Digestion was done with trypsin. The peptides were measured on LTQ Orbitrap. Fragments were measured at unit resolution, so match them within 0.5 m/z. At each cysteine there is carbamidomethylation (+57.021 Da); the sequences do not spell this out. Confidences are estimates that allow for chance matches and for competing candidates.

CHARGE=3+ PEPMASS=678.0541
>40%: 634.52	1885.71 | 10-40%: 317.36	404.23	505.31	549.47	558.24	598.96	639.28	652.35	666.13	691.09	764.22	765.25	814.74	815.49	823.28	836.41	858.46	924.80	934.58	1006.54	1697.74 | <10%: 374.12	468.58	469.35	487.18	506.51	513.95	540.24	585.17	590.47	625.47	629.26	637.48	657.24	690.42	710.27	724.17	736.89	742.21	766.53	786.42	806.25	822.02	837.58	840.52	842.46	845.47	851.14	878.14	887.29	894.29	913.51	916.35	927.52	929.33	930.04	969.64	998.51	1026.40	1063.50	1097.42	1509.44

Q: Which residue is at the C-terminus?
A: K, that is, lysine.

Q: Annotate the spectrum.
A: 634.52 b14^2, 765.25 y7, 652.35 y6, 598.96 b13^2, 814.74 b17^2, 934.58 b20-H2O^2, 836.41 y8, 549.47 b12^2, 924.80 y19^2, 505.31 y5, 404.23 y4, 858.46 b18^2, 558.24 b6, 764.22 b16^2, 691.09 b15^2, 317.36 y3, 1006.54 y10, 513.95 b11^2, 625.47 b14-H2O^2, 837.58 y8 iso1, 927.52 b10, 1097.42 b12, 487.18 y5-H2O, 1026.40 b11, 845.47 y17^2, 506.51 y5 iso1

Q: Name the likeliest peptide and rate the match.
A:
1. AISASKPSANVAVAIFTSGLK: 99%